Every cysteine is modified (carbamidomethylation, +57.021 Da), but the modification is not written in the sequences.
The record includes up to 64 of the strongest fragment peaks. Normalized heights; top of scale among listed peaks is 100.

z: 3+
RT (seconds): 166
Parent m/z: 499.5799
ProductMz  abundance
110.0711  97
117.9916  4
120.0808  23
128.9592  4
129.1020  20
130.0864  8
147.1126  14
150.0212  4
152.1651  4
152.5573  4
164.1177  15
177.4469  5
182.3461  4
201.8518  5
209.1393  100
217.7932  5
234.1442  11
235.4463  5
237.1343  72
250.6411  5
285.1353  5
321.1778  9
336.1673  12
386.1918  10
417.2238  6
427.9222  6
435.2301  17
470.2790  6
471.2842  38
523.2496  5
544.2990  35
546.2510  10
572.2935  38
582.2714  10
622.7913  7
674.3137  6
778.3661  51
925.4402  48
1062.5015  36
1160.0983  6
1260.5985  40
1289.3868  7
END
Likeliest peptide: HVPTHFSQQNSSK - near certain, 99%
Modifications: none | Elemental formula: C64H97N21O21 | Calculated monoisotopic mass: 1495.7168 Da | Share of listed intensity explained: 83% | Cleavages seen: 9 of 12 | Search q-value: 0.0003 | Observed mass: 1495.718 Da | Order not fixed by the main ion series: H1-V2, S7-Q9
Labelled peaks:
m/z 110.0711: H immonium
m/z 120.0808: F immonium
m/z 129.1020: y1-H2O
m/z 130.0864: y1-NH3
m/z 147.1126: y1
m/z 209.1393: a2
m/z 234.1442: y2
m/z 237.1343: b2
m/z 285.1353: int. HF
m/z 321.1778: y3
m/z 336.1673: int. PTH
m/z 417.2238: b4-H2O
m/z 435.2301: b4
m/z 523.2496: b9-NH3^2+
m/z 544.2990: a5
m/z 546.2510: y5-NH3
m/z 572.2935: b5
m/z 582.2714: y10^2+
m/z 674.3137: y6-NH3
m/z 778.3661: y7
m/z 925.4402: y8
m/z 1062.5015: b9
m/z 1260.5985: y11

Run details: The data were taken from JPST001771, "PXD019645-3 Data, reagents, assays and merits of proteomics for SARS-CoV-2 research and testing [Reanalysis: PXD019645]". Conditions of this sample: material: cells. Protease used: trypsin. Instrument used: Orbitrap Fusion Lumos.